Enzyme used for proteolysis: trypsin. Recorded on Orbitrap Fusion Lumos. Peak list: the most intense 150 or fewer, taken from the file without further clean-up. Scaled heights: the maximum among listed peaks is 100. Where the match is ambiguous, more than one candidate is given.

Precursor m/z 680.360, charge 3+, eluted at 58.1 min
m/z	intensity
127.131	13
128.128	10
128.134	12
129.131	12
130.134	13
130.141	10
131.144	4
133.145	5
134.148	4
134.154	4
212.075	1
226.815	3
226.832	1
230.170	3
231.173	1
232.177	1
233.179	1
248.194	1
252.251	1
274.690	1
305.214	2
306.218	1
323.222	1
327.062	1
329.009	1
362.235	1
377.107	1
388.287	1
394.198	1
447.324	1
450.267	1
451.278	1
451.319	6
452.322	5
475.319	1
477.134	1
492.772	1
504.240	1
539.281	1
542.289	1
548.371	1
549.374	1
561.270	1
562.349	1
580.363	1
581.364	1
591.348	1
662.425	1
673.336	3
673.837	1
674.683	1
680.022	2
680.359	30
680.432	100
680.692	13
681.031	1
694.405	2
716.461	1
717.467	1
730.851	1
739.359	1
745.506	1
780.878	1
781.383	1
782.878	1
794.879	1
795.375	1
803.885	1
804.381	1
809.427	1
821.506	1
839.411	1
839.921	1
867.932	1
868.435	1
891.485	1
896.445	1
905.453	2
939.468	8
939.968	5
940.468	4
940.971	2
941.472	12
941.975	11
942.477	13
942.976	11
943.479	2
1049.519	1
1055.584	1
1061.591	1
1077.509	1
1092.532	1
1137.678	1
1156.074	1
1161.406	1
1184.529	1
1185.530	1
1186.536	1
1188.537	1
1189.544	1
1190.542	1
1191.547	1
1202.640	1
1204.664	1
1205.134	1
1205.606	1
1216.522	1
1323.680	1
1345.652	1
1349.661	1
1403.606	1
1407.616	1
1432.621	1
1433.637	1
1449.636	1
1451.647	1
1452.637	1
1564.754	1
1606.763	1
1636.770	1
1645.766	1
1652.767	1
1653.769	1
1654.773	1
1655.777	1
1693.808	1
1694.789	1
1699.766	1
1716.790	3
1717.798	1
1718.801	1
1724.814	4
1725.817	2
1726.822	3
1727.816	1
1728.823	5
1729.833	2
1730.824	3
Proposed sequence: [TMTpro]-GLSQGSGVAFDNEK[TMTpro] + a sodium ion in place of a proton (+21.982 Da) (site open) (0.90)
Measured neutral mass: 2038.058 Da
Assigned peaks: 127.13 (tag reporter), 128.13 (tag reporter), 128.13 (tag reporter), 129.13 (tag reporter), 130.13 (tag reporter), 130.14 (tag reporter), 131.14 (tag reporter), 133.15 (tag reporter), 134.15 (tag reporter), 134.15 (tag reporter), 305.21 (whole tag), 306.22 (whole tag 13C), 362.24 (b1), 447.32 (a2), 451.32 (y1), 475.32 (b2), 562.35 (b3), 580.36 (y2), 674.68 (precursor-17^3), 680.36 (precursor^3), 680.69 (precursor^3 13C), 681.03 (precursor^3 13C2), 694.41 (y3), 730.85 (y11-17^2), 739.36 (y11^2), 782.88 (y12^2), 839.41 (y13^2), 839.92 (y13^2 13C), 891.49 (b7), 1049.52 (y6), 1061.59 (b9), 1205.61 (y8), 1345.65 (b11), 1349.66 (y10), 1564.75 (y12)